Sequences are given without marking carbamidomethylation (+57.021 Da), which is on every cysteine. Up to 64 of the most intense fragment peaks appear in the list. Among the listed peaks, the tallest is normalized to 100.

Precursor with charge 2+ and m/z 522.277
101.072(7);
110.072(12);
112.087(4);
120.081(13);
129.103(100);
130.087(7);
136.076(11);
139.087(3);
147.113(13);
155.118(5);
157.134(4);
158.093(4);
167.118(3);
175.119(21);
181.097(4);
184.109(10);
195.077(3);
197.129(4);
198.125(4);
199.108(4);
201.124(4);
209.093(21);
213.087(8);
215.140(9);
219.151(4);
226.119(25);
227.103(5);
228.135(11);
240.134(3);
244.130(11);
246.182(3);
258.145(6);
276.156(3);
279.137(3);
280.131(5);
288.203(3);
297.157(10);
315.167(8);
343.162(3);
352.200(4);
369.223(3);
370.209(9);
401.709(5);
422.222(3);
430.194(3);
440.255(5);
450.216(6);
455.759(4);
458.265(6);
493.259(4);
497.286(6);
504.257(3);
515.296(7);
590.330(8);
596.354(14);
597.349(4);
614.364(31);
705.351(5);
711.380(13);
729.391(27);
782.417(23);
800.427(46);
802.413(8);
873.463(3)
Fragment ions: [(147.113, "y1 +K"), (276.156, "y2 +E"), (244.130, "b2 +KD"), (315.167, "b3 +A"), (129.103, "y1-H2O"), (130.087, "y1-NH3"), (258.145, "y2-H2O"), (226.119, "b2-H2O"), (227.103, "b2-NH3"), (297.157, "b3-H2O"), (101.072, "Imm-Q")]
Shortlist:
1) KDALDQPEK, probability 0.65
2) DKAGGGIPNSK, probability 0.10
3) other, probability 0.25
More than one peptide fits the precursor and some of the fragments.
Neutral mass: 1042.539 Da

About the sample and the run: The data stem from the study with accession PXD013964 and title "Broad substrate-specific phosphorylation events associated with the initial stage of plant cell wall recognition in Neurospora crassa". Species sampled: Neurospora crassa. Conditions of this sample: strain: FGSC 2489; genotype: wild type; medium: Vogel's salts, pre-grown on 2% sucrose; treatment: D-xylose; dose: 2 mM; time: 2 minute. Proteins were cut into peptides with trypsin. Run on Q Exactive.